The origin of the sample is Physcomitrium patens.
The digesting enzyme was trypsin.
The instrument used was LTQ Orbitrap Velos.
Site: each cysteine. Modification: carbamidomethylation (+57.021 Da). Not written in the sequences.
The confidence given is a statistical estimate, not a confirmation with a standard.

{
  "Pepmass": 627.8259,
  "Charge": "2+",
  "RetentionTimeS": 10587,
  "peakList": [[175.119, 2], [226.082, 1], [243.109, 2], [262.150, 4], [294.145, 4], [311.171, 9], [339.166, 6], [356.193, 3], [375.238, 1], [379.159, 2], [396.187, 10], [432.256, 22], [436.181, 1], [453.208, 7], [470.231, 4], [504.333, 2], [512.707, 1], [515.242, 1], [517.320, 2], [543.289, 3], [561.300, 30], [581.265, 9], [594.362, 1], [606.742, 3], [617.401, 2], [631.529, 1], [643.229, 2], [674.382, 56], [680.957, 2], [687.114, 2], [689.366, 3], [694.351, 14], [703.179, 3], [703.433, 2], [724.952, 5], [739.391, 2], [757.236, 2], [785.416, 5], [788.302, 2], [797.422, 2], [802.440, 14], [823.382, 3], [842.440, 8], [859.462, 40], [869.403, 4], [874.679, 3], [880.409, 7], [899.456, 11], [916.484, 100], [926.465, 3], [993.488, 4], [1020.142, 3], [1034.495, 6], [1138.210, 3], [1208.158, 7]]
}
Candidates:
* (pyro)-QNIGGQLEGLSR 99%
Formula: C52H87N17O19; Precursor error: +0.7 ppm; Intensity explained: 81%; Bonds covered: 10 of 11; Measured neutral mass: 1253.637 Da; Residues the ladder does not order: Q1-N2
Fragment assignments: 175.119 -> y1; 226.082 -> b2; 243.109 -> int. GGQ; 262.150 -> y2; 311.171 -> a3; 339.166 -> b3; 356.193 -> int. IGGQ; 375.238 -> y3; 379.159 -> b4-NH3; 396.187 -> b4; 432.256 -> y4; 436.181 -> b5-NH3; 453.208 -> b5; 543.289 -> y5-H2O; 561.300 -> y5; 581.265 -> b6; 674.382 -> y6; 694.351 -> b7; 785.416 -> y7-NH3; 802.440 -> y7; 842.440 -> y8-NH3; 859.462 -> y8; 880.409 -> b9; 899.456 -> y9-NH3; 916.484 -> y9